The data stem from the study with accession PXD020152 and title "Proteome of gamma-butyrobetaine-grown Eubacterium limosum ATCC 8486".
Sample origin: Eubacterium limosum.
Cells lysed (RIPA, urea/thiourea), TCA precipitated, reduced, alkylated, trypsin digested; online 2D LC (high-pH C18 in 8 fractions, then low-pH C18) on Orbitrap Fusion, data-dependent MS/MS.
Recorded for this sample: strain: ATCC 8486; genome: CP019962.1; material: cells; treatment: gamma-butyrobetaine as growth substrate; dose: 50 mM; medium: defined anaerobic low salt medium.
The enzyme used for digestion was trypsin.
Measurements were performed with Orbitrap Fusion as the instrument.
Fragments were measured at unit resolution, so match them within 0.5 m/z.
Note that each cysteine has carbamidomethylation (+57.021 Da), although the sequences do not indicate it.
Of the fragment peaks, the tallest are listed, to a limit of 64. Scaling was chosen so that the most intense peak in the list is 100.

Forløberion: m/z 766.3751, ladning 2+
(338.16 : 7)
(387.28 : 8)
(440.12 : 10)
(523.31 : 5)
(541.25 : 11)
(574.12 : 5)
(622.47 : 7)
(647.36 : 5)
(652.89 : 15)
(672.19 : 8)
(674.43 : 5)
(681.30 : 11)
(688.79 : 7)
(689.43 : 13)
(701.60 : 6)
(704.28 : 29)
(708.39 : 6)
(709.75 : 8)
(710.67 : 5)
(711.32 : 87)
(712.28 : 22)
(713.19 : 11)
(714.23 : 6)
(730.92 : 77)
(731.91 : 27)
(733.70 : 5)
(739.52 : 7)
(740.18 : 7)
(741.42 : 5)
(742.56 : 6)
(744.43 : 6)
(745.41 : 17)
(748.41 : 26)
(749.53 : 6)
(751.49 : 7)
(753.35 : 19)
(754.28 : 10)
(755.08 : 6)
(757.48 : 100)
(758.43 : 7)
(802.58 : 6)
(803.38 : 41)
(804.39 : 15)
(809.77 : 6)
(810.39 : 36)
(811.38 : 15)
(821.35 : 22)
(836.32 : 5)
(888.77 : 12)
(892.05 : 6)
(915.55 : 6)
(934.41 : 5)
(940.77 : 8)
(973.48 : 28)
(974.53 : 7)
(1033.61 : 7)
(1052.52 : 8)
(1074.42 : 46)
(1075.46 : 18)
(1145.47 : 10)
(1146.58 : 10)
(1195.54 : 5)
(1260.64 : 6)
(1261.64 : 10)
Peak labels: 757.48 = p-H2O(2+); 711.32 = y5; 1074.42 = y8; 803.38 = b8-H2O; 810.39 = y6; 704.28 = b7-H2O; 973.48 = y7; 712.28 = y5 M+1; 821.35 = b8; 1075.46 = y8 M+1; 811.38 = y6 M+1; 681.30 = y11(2+); 541.25 = b6-H2O; 440.12 = b5-H2O; 1145.47 = y9; 709.75 = y12(2+); 387.28 = b4; 338.16 = y2; 974.53 = y7 M+1; 1260.64 = y10
Best match: IGTN[+0.9840]ATYVPFEYR
Match probability: 0.98
Calculated monoisotopic mass: 1530.7355 Da; Precursor error: +0.1 ppm; Backbone bonds with an ion: 9 of 12; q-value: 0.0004; Protein: Basic amino acid ABC transporter substrate-binding protein (B2M23_17540, A0AAC9W4E4); Species: Eubacterium limosum; Order not fixed by the main ion series: P9-E11, Y12-R13